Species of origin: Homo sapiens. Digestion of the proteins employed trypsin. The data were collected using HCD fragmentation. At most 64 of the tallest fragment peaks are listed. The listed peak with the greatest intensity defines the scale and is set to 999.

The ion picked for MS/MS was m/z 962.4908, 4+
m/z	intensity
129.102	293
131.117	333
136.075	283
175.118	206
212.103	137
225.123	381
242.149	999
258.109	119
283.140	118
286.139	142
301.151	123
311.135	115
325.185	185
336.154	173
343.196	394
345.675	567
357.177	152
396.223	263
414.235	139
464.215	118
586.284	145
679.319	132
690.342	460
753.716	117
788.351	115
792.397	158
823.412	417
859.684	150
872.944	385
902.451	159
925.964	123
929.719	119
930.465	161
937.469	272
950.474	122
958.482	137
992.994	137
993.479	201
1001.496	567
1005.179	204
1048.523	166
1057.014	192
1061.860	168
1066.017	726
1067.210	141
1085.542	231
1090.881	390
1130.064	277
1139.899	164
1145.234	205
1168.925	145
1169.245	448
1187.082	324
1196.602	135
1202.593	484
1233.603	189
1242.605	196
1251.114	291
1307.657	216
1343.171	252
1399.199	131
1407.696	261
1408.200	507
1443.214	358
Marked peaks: 136.075 [Y immonium]; 175.118 [y1]; 225.123 [b2-NH3]; 242.149 [b2]; 258.109 [internal EQ]; 283.140 [internal QTA-H2O]; 301.151 [internal QTA]; 325.185 [b3-H2O]; 336.154 [internal TAY]; 343.196 [b3]; 345.675 [y6^2]; 357.177 [internal QEV]; 396.223 [b4-H2O]; 414.235 [b4]; 464.215 [internal QTAY]; 690.342 [y6]; 753.716 [y20^3]; 788.351 [y7-NH3]; 823.412 [y15^2]; 872.944 [y16^2]; 937.469 [y17^2]; 1001.496 [y18^2]; 1005.179 [y27^3]; 1057.014 [y19-H2O^2]; 1066.017 [y19^2]; 1085.542 [y10-NH3]; 1090.881 [y30^3]; 1130.064 [y20^2]; 1145.234 [y31^3]; 1187.082 [y21^2]; 1202.593 [y33^3]; 1233.603 [b12]; 1242.605 [y22-NH3^2]; 1251.114 [y22^2]; 1307.657 [y23^2]; 1343.171 [y24^2]; 1407.696 [y25^2]; 1408.200 [y25^2 iso1]; 1443.214 [y26^2]
Match: LQTAYAGEKAEAIQNKEQEVSAAWQALLDAC(cam)AGRR
Confidence: 0.99
Next best: none
Modified residues: carbamidomethylation on C31 | Calculated monoisotopic mass: 3845.9119 Da | Share of listed intensity explained: 74% | Backbone bonds with an ion: 19 of 34 | From protein: Spectrin beta chain, erythrocytic (SPTB, P11277) | Residues: 1862-1896 | Organism: Homo sapiens | Measured neutral mass: 3845.934 Da | Order taken from the database: L1-Q2, A6-E8, S21-D29, A30-R34